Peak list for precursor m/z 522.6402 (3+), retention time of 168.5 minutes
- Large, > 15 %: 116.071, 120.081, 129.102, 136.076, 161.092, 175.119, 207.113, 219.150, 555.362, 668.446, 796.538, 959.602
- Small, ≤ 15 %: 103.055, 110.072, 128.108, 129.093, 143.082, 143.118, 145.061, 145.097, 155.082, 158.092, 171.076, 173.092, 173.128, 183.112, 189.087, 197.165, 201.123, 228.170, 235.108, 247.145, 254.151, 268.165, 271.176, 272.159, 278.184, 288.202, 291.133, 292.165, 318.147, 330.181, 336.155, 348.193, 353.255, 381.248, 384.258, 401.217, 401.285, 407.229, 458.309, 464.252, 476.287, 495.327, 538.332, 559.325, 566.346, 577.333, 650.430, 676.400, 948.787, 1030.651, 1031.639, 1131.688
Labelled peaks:
ion	m/z
Imm-F	120.081
Imm-Y	136.076
TA-CO internal	145.097
PG internal	155.082
y1-NH3	158.092
a2	161.092
b2-H2O	171.076
TA internal	173.092
VT-CO internal	173.128
y1	175.119
VT-H2O internal	183.112
b2	189.087
VT internal	201.123
SF-CO internal	207.113
FV-CO internal	219.150
SF internal	235.108
FV internal	247.145
VTA-H2O internal	254.151
LPG internal	268.165
y2-NH3	271.176
VTA internal	272.159
y5^2+	278.184
y2	288.202
YK internal	292.165
b3-H2O	318.147
FVT-H2O internal	330.181
b3	336.155
FVT internal	348.193
LPGI internal	381.248
y3-NH3	384.258
y3	401.285
y4	458.309
TAYK internal	464.252
AYKL internal	476.287
y5-NH3	538.332
y5	555.362
y10^2+	566.346
y6	668.446
y7	796.538
y8	959.602
y10	1131.688
Top hit: TSFVTAYKLPGILR, 0.99
Share of listed intensity explained: 80% | Order not fixed by the main ion series: T1-S2, T5-A6

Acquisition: The specimen is from Homo sapiens. Sample conditions: material: peripheral blood mononuclear cells; treatment: untreated control; extract: cytoplasmic proteins; method: LC-MS/MS, Q Exactive. Digestion was done with trypsin. Ion dissociation was performed by HCD.